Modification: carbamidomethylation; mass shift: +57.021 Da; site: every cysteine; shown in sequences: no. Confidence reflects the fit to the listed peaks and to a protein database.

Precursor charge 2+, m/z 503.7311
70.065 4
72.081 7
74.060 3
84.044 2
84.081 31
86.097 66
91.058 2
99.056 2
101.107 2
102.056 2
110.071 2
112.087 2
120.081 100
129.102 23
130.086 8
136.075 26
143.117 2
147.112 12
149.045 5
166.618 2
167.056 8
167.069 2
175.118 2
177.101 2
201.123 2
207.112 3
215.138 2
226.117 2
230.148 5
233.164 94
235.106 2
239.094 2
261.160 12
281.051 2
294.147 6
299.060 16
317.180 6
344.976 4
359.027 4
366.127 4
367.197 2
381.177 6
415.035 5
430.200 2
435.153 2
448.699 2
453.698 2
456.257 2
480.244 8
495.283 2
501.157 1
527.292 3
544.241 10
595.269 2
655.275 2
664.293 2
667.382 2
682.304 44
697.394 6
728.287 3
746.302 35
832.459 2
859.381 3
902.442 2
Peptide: FISDYSM[Oxidation]K
Confidence: 0.99
Modified residues: oxidation on M7 | Chemical formula: C45H67N9O15S | Bond coverage: 6 of 7 | Species: Bacillus atrophaeus | Observed mass: 1005.448 Da | Order taken from the database: S3-D4
Fragment assignments: y1+ +K at 147.112, y2+ +M[Oxidation] at 294.147, y3+ +S at 381.177, y4+ +Y at 544.241, y6+ +SD at 746.302, y7+ +I at 859.381, y7++ at 430.200, b2+ +FI at 261.160, y1-H2O+ at 129.102, y1-NH3+ at 130.086, y2-CH4SO+ at 230.148, y3-CH4SO+ at 317.180, y4-CH4SO+ at 480.244, y5-CH4SO+ at 595.269, y6-CH4SO+ at 682.304, y6-H2O+ at 728.287, a2+ at 233.164, internal-IS at 201.123, internal-SDY at 366.127, K-NH3 immonium at 84.081, L/I immonium at 86.097, K immonium at 101.107, F immonium at 120.081, Y immonium at 136.075

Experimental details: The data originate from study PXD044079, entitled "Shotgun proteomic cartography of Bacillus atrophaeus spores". The sample comes from Bacillus atrophaeus ATCC 9372. The digesting enzyme was trypsin. Which instrument? Q Exactive HF.